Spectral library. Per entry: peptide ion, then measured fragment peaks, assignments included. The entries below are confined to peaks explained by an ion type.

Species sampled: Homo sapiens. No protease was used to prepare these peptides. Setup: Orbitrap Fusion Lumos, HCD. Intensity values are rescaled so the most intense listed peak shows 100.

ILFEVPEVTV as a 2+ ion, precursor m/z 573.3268
118.0864;22.55% [y1]
120.0809;15.37% [imm F]
199.1806;44.46% [a2]
201.1232;26.86% [y2-H2O]
219.1338;100.00% [y2]
227.1754;33.28% [b2]
300.1910;3.45% [y3-H2O]
318.2027;7.71% [y3]
326.1708;52.20% [int. EVP]
374.2442;9.14% [b3]
376.1867;25.02% [int. FEV]
390.2026;18.96% [int. LFE]
425.2404;4.84% [int. VPEV]
427.2182;18.98% [int. PEVT]
489.2704;28.00% [int. LFEV]
503.2874;24.18% [b4]
526.2878;16.72% [y5-H2O]
544.2977;33.13% [y5]
602.3549;41.63% [b5]
800.4598;4.03% [a7]
828.4520;26.46% [b7]
927.5184;7.49% [b8]
Probability: 0.99

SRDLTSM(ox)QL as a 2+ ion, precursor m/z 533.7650
132.1020;32.86% [y1]
242.1498;36.74% [y2-H2O]
243.1340;32.23% [y2-NH3]
260.1606;17.48% [y2]
321.6639;7.70% [b6-H2O²⁺]
359.1666;13.51% [b3]
363.1330;6.99% [int. SM(ox)Q]
390.1696;6.71% [y3-NH3]
395.1811;24.02% [b7-H2O²⁺]
404.1862;5.94% [b7²⁺]
407.1957;9.05% [y3]
472.2512;24.54% [b4]
501.7634;16.50% [prec-CH4SO²⁺]
555.2869;12.23% [b5-H2O]
573.2992;65.87% [b5]
632.3362;11.22% [a6]
642.3210;39.79% [b6-H2O]
660.3310;54.05% [b6]
743.3677;26.98% [b7-CH4SO]
789.3613;6.38% [b7-H2O]
807.3670;100.00% [b7]
871.4234;6.58% [b8-CH4SO]
907.4338;11.81% [a8]
935.4263;41.48% [b8]
Probability: 0.99

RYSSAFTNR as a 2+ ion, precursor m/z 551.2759
112.0871;2.39% [imm R-NH3]
120.0810;2.57% [imm F]
157.1086;7.86% [y1-H2O]
158.0926;2.80% [y1-NH3]
175.1191;16.20% [y1]
216.0981;1.05% [int. TN]
272.1352;6.54% [y2-NH3]
289.1626;1.22% [y2]
303.1456;1.14% [b2-NH3]
320.1726;1.24% [b2]
373.1840;3.15% [y3-NH3]
390.2096;1.05% [y3]
398.1918;1.05% [b7-H2O²⁺]
407.2006;1.39% [b3]
494.2374;1.90% [b4]
520.2537;3.23% [y4-NH3]
542.2717;17.05% [prec-H2O²⁺]
542.7637;100.00% [prec-NH3²⁺]
565.2731;9.18% [b5]
608.3156;2.31% [y5]
684.3463;3.97% [a6]
695.3455;3.12% [y6]
712.3427;15.19% [b6]
782.3806;12.35% [y7]
785.3976;2.37% [a7]
795.3796;2.50% [b7-H2O]
813.3903;9.93% [b7]
899.4404;4.32% [a8]
910.4053;3.55% [b8-NH3]
927.4333;16.54% [b8]
945.4437;30.29% [y8]
Probability: 0.99

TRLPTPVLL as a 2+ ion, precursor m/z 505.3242
132.1020;12.00% [y1]
169.1337;4.58% [int. PV-CO]
197.1285;4.44% [int. PV]
199.1075;1.19% [int. PT]
245.1860;24.46% [y2]
258.1562;1.10% [b2]
276.1685;2.39% [b5-H2O²⁺]
310.2126;2.27% [int. PVL]
324.6950;7.73% [b6-H2O²⁺]
333.7002;15.83% [b6²⁺]
371.2400;2.28% [b3]
374.2310;1.83% [b7-H2O²⁺]
383.2344;8.56% [b7²⁺]
430.7709;1.22% [b8-H2O²⁺]
439.7772;2.85% [b8²⁺]
441.3071;2.26% [y4]
541.3465;2.21% [a5]
551.3301;11.11% [b5-H2O]
569.3409;26.37% [b5]
737.4672;30.32% [a7]
765.4623;100.00% [b7]
850.5519;8.11% [a8]
878.5463;22.90% [b8]
Probability: 0.99

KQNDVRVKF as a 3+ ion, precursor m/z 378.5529
112.0870;9.71% [imm R-NH3]
120.0809;100.00% [b2-H2O²⁺]
166.0863;50.76% [y1]
239.1502;7.57% [b2-H2O]
240.1348;6.66% [b2-NH3]
324.7130;18.35% [y5²⁺]
362.6902;5.92% [b6-NH3²⁺]
373.2174;11.06% [y6-H2O²⁺]
469.2054;9.84% [b4-NH3]
486.2287;7.53% [b4]
531.3409;7.65% [y4-H2O]
549.3510;35.81% [y4]
648.4182;7.44% [y5]
840.4702;7.58% [b7]
Probability: 0.99